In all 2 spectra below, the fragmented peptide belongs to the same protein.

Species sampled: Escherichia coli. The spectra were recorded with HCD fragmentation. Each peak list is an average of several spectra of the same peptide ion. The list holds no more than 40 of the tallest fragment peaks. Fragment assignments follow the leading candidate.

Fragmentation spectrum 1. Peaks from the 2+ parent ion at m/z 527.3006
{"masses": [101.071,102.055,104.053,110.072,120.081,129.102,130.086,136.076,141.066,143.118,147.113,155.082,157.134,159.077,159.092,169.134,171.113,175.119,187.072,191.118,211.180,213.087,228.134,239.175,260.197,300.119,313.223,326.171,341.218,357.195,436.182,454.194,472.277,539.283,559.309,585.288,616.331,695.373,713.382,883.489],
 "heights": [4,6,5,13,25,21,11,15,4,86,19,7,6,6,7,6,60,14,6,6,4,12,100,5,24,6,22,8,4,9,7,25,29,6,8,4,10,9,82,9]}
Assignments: 129.10 y(1)-18, 130.09 y(1)-17, 143.12 a(2), 147.11 y(1), 155.08 int(PG), 171.11 b(2), 213.09 int(PD), 228.13 b(3), 260.20 y(2), 300.12 int(SPD), 313.22 a(4), 326.17 int(PDL), 341.22 b(4), 357.20 y(7)^2, 454.19 int(PGSPD), 472.28 y(4), 559.31 y(5), 616.33 y(6), 695.37 y(7)-18, 713.38 y(7), 883.49 y(9)
Best hit: AVGLPGSPDLK
Confidence in the match: 99%
Other possibilities: none in contention

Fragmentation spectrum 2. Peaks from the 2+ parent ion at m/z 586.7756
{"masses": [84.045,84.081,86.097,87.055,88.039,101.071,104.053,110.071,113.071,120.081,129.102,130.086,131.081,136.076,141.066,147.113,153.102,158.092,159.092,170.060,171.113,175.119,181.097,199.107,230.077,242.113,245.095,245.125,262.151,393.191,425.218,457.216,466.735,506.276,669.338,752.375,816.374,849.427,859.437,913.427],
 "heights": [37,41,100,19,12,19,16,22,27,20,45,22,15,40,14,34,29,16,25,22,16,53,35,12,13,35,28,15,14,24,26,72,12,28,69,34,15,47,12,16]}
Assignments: 86.10 imm. L/I, 104.05 imm. M, 131.08 a(2), 136.08 imm. Y, 141.07 b(2)-18, 158.09 y(1)-17, 171.11 int(TP-28), 175.12 y(1), 181.10 int(TP-18), 199.11 int(TP), 242.11 b(3)-18, 245.10 int(PM[Oxidation]), 245.13 y(2)-17, 262.15 y(2), 393.19 y(3), 425.22 y(7)-64^2, 457.22 y(7)^2, 506.28 y(4), 669.34 y(5), 752.38 y(6)-64, 816.37 y(6), 849.43 y(7)-64, 913.43 y(7)
Best hit: ASTPM[Oxidation]YLMSR
Confidence in the match: 99%
Other possibilities: none in contention

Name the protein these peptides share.
Asparagine synthetase B [glutamine-hydrolyzing] (asnB, P22106).

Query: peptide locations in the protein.
AVGLPGSPDLK (272-282), ASTPMYLMSR (326-335).

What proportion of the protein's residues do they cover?
21 of 554 residues; coverage 4%.